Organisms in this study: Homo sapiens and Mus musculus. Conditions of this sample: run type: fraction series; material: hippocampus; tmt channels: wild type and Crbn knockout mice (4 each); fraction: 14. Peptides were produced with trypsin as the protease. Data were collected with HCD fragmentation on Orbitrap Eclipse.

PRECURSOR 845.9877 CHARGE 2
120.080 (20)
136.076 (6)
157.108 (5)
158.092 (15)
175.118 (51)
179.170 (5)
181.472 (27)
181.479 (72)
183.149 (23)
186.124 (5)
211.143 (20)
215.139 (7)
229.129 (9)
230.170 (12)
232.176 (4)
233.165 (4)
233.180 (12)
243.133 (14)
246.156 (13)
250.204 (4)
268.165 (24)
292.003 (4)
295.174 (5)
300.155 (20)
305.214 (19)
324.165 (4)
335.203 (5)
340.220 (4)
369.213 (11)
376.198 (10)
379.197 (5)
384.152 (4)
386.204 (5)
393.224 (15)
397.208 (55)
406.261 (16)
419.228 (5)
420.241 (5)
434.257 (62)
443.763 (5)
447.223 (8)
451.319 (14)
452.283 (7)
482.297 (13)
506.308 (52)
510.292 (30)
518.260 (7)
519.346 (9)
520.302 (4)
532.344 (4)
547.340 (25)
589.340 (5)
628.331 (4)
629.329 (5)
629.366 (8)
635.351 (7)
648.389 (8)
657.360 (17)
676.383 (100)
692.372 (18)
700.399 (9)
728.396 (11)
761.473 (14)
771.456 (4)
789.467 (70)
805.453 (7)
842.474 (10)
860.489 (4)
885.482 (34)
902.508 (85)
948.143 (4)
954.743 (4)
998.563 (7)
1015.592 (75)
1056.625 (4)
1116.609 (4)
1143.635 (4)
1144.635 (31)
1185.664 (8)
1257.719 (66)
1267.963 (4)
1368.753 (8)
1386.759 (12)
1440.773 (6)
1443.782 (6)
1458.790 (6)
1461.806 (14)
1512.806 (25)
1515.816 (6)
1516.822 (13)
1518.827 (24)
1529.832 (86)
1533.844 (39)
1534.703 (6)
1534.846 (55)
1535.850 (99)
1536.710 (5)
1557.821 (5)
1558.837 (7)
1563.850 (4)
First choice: [+304.2071]-EIEIPLGELFAR (99%)
Elemental formula: C72[13C]7H128N16[15N]2O22
Calculated mass: 1689.9626 Da
Share of listed intensity explained: 59%
Bond coverage: 11 of 11
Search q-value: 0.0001
Neutral mass: 1689.961 Da
Residues whose order the peaks leave open: none
Ions assigned: imm F (120.080) | y1-H2O (157.108) | y1-NH3 (158.092) | y1 (175.118) | internal IP-CO (183.149) | internal IP (211.143) | internal IE-CO (215.139) | y2-NH3 (229.129) | internal IE (243.133) | y2 (246.156) | internal PLG (268.165) | internal LGE (300.155) | cleaved tag (305.214) | y3-NH3 (376.198) | y3 (393.224) | internal PLGE (397.208) | a1 (406.261) | b1 (434.257) | internal GELF (447.223) | y4 (506.308) | internal PLGEL (510.292) | a2 (519.346) | b2 (547.340) | y11++ (629.366) | y5 (635.351) | a3 (648.389) | internal PLGELF (657.360) | b3 (676.383) | y6 (692.372) | a4 (761.473) | b4-H2O (771.456) | b4 (789.467) | y7 (805.453) | y8-NH3 (885.482) | y8 (902.508) | y9-NH3 (998.563) | y9 (1015.592) | b7 (1056.625) | y10 (1144.635) | b8 (1185.664) | y11 (1257.719)